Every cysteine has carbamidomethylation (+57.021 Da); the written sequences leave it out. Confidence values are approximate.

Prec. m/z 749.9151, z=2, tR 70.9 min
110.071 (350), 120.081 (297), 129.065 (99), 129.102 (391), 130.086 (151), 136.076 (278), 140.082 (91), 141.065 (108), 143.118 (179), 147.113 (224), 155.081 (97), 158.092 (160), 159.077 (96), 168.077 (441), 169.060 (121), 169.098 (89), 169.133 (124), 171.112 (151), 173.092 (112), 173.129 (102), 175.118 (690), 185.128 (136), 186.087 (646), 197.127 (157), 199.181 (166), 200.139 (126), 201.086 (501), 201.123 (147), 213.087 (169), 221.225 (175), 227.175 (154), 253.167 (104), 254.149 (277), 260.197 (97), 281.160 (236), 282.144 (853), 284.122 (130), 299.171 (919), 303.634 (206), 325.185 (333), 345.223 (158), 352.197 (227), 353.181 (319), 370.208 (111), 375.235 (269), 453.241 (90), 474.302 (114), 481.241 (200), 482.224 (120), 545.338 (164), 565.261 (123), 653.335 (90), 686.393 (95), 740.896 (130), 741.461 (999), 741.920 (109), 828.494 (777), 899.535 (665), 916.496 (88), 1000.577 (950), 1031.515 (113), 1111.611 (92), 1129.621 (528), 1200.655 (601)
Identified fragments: y1+ +R 175.118, y3+ +SL 375.235, y4+ +V 474.302, y5+ +A 545.338, y7+ +PV 741.461, y8+ +S 828.494, y9+ +A 899.535, y10+ +T 1000.577, y11+ +E 1129.621, y12+ +A 1200.655, b2+ +QG 186.087, b3+ +L 299.171, b4+ +A 370.208, y11-H2O+ 1111.611, b2-H2O+ 168.077, b2-NH3+ 169.060, b3-H2O+ 281.160, b3-NH3+ 282.144, b4-H2O+ 352.197, b4-NH3+ 353.181, b5-H2O+ 481.241, b5-NH3+ 482.224, a2+ 158.092, int. AS-H2O 141.065, int. GL-CO 143.118, int. TA-H2O 155.081, int. AS 159.077, int. PV-CO 169.133, int. GL 171.112, int. TA 173.092, int. SL-CO 173.129, int. LA 185.128, int. PV 197.127, int. AE 201.086, int. SL 201.123
Rank 1: QGLAETASPVAVSLR
How sure: confident
Mods: none
Chemical formula: C64H111N19O22
Cleavages seen: 11 of 14
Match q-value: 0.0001
Order taken from the database: Q1-G2, P9-V10, S13-L14

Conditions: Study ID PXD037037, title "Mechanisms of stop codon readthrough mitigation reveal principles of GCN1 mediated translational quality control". The study covers Caenorhabditis elegans and Homo sapiens. Protease for the digest: trypsin. Acquired on Q Exactive HF with HCD.